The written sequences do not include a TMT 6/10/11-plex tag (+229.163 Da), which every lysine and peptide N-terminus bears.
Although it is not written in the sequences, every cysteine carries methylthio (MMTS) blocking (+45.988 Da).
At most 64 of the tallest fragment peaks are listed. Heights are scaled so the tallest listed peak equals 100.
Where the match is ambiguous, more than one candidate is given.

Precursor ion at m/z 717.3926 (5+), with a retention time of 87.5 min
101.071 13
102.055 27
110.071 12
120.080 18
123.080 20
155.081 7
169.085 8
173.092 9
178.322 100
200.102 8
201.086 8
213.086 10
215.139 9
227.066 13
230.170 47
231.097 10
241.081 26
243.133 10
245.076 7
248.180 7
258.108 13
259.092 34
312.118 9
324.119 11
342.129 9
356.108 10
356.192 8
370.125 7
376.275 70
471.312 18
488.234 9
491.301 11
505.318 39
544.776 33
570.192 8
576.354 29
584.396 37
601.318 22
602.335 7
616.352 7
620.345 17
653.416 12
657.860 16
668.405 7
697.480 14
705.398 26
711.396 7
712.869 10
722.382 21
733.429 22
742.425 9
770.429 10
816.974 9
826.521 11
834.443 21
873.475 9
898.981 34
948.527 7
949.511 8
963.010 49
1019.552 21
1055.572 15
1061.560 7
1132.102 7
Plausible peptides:
1. IQLLEEELDRAQEQLATALQNLEEAEK | 0.99
PTMs: only the fixed ones; Theoretical neutral mass: 3581.9194 Da; Mass error: +2.0 ppm; Bonds covered: 14 of 26; Protein's organism: Mus musculus; Measured neutral mass: 3581.927 Da
Assigned peaks:
imm. Q	101.07
imm. E	102.06
cleaved tag	230.17
int LQN	356.19
y1	376.28
b2	471.31
y2	505.32
y3	576.35
b3	584.40
b4	697.48
y4	705.40
b11(2+)	770.43
b5	826.52
y5	834.44
b13(2+)	898.98
y15-18(2+)	949.51
b14(2+)	963.01
b15(2+)	1019.55
y7	1061.56
b18-18(2+)	1132.10

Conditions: Source species: Mus musculus. Experimental condition: strain: C57BL/6J; material: quadriceps muscle; extract: TiO2 phosphopeptide enrichment (acetyl-lysine flow-through); sex: female; mixed groups: young, aged, aged + Corylin, pooled reference. Digestion of the proteins employed trypsin. These spectra were measured on Orbitrap Fusion Lumos.